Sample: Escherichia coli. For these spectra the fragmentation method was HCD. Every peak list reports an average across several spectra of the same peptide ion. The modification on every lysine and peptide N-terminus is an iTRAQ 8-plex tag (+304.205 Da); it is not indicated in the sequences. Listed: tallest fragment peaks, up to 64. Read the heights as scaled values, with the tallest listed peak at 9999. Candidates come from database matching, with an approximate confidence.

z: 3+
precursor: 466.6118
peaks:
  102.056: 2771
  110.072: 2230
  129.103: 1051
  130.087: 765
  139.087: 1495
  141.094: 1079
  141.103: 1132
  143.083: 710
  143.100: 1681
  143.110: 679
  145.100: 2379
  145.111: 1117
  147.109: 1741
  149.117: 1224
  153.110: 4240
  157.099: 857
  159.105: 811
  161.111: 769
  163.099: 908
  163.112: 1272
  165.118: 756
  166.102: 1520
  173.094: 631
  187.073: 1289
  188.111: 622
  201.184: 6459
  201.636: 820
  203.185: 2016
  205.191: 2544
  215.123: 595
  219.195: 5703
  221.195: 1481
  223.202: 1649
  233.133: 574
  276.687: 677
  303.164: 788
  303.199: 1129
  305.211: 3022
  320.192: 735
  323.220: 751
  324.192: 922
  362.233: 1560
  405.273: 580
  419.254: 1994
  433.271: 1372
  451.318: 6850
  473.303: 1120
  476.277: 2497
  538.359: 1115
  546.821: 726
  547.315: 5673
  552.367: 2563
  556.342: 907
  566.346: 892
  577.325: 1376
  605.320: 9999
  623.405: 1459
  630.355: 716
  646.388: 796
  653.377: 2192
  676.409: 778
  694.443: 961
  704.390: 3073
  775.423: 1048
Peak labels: 451.318 [y1 +K] | 552.367 [y2 +T] | 276.687 [y2^2+] | 623.405 [y3 +A] | 694.443 [y4 +A] | 419.254 [b1 +N] | 476.277 [b2 +G] | 605.320 [b3 +E] | 704.390 [b4 +V] | 775.423 [b5 +A] | 303.199 [y3-H2O^2+] | 577.325 [a3] | 102.056 [imm(E)] | 305.211 [tag ion]
Shortlist:
* NGEVAATK 99%
Bond coverage: 7 of 7 | Taxon: Escherichia coli